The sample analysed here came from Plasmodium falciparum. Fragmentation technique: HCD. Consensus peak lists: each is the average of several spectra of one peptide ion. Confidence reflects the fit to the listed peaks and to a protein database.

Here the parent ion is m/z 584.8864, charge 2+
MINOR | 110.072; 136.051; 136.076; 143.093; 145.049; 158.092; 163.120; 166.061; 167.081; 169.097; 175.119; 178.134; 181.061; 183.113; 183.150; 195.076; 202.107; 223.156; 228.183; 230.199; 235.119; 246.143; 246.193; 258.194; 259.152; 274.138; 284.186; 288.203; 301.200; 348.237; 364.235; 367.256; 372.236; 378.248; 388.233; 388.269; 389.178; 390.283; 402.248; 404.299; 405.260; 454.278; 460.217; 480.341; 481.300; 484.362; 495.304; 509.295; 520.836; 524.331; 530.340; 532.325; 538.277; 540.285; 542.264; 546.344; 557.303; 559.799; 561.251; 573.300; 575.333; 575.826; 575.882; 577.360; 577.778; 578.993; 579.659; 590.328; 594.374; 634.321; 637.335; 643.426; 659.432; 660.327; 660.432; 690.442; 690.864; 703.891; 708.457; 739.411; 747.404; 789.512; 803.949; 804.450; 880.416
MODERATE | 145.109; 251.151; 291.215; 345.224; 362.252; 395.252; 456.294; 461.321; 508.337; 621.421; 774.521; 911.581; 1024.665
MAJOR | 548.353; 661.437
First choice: (itraq4)-LHILSVAK(itraq4)
Certainty: confident, 99%
Formula: C49[13C]6H97N13[15N]2O12
Theoretical neutral mass: 1167.7583 Da
Cleavages seen: 7 of 7
Order not fixed by the main ion series: none
Interpreted peaks:
immonium H 110.072
whole tag 145.109
HI-CO internal 223.156
a1 230.199
HI internal 251.151
b1 258.194
y1 291.215
y2-NH3 345.224
y2 362.252
HIL internal 364.235
a2 367.256
b2 395.252
y7²⁺ 456.294
y3 461.321
a3 480.341
b3 508.337
y4-H2O 530.340
y4 548.353
parent-H2O²⁺ 575.882
b4 621.421
y5-H2O 643.426
y5 661.437
b5-H2O 690.442
b5 708.457
y6 774.521
b6-H2O 789.512
y7 911.581